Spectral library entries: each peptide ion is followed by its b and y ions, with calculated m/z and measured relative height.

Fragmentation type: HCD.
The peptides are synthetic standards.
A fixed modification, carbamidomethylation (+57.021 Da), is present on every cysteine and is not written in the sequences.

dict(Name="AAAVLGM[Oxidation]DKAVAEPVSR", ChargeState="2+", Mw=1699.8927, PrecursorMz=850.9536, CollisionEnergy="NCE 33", mz=[143.081,175.119,313.187,426.271,873.450,1275.636,1388.720,1558.826], intensity=[16,41,94,15,45,100,11,2], label=["b2","y1","b4","b5","b9","y12","y13","y15"])

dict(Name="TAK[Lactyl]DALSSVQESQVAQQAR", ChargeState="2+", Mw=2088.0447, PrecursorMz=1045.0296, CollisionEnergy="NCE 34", mz=[175.119,246.156,373.208,374.215,488.235,502.273,559.272,573.310,672.379,800.437,887.469,1016.512,1144.571,1243.639,1330.671,1417.681,1417.703,1530.787,1601.824,1716.851], intensity=[24,15,26,18,23,18,22,45,21,17,53,33,88,29,55,100,100,30,14,18], label=["y1","y2","b3","y3","b4","y4","b5","y5","y6","y7","y8","y9","y10","y11","y12","b13","y13","y14","y15","y16"])

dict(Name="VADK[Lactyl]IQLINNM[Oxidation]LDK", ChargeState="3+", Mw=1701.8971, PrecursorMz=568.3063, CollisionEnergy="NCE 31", mz=[147.113,171.113,262.140,364.203,375.224,375.676,420.745,486.256,522.259,534.308,599.340,636.302,709.390,721.390,727.398,750.345,840.483,863.429,953.567,976.513,1104.572], intensity=[37,20,20,16,27,8,7,52,7,8,45,1,19,6,70,100,13,35,3,21,14], label=["y1","b2","y2","b6²⁺","y3","y6²⁺","b7²⁺","b4","y4","b9²⁺","b5","y5","y11²⁺","b12²⁺","b6","y6","b7","y7","b8","y8","y9"])

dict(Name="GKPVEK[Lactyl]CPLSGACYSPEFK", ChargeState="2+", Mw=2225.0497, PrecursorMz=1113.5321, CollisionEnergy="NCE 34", mz=[147.113,186.124,283.176,294.181,511.287,520.277,607.309,1081.571], intensity=[47,90,27,71,27,100,36,24], label=["y1","b2","b3","y2","b5","y4","y5","b9"])

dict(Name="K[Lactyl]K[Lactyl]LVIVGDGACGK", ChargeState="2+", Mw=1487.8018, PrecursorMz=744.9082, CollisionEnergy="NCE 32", mz=[147.113,204.134,332.640,364.165,401.239,413.276,438.716,499.300,514.324,607.250,613.392,664.272,726.476,825.544,876.424,997.593], intensity=[14,7,1,1,100,24,2,3,89,1,25,10,17,2,2,2], label=["y1","y2","y7²⁺","y3","b2","b6²⁺","y9²⁺","b8²⁺","b3","y6","b4","y7","b5","b6","y9","b8"])